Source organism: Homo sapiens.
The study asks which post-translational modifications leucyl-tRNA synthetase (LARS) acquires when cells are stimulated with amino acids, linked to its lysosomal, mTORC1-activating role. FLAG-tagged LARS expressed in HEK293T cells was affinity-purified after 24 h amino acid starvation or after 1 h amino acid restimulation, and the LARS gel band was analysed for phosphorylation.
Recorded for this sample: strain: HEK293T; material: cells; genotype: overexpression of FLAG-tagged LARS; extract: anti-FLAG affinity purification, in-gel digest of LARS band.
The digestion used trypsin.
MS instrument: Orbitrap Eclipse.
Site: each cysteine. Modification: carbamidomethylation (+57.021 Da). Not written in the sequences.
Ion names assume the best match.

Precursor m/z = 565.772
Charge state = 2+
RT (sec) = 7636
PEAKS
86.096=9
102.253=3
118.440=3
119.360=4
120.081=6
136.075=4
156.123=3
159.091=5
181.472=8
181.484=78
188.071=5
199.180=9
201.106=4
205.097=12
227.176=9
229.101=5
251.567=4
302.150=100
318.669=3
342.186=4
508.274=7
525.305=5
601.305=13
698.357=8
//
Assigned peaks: y_1 +W at 205.10; y_2 +P at 302.15; b_2 +LL at 227.18; b_5 +ENM at 601.31; b_6 +P at 698.36; a_2 at 199.18; MP-CO internal at 201.11; MP internal at 229.10; imm. L/I at 86.10; imm. W at 159.09
Candidates:
1. LLENMPMPW	99%
Modified residues: none
Formula: C52H79N11O13S2
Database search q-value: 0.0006
Organism: Homo sapiens
Measured neutral mass: 1129.529 Da
Specificity: one end was not made by the enzyme